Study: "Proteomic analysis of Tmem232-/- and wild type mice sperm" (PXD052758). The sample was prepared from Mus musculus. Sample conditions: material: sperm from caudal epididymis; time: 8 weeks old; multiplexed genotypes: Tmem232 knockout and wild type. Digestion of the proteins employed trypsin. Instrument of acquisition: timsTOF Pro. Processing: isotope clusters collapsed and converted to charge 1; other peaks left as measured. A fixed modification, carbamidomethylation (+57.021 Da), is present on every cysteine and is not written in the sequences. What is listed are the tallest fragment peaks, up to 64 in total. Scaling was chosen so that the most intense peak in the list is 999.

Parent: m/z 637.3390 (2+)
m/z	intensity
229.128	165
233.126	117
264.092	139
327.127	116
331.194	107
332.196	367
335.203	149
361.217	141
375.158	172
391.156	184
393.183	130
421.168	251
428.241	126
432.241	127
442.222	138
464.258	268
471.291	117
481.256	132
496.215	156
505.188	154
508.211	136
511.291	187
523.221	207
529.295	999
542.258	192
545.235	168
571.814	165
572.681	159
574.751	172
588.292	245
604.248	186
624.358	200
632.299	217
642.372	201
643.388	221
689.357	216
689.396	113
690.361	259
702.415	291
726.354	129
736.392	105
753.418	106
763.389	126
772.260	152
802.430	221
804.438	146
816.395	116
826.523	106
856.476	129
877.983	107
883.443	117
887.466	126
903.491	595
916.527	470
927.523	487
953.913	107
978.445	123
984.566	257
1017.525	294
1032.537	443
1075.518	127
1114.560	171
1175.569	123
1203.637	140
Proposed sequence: AAVENFLPTPSK (confidence 99%)
PTMs: none; Molecular formula: C58H92N14O18; Calculated monoisotopic mass: 1272.6714 Da; Precursor error: -6.2 ppm; Explained intensity: 27%; Bonds covered: 6 of 11; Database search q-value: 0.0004; Protein's organism: Mus musculus; Neutral mass: 1272.663 Da
What each peak is: y3+ at 331.194, ENF internal at 391.156, y4+ at 432.241, y5-H2O+ at 511.291, y5+ at 529.295, y6-H2O+ at 624.358, b6+ at 632.299, y6+ at 642.372, y8+ at 903.491, y9+ at 1032.537, y10-NH3+ at 1114.560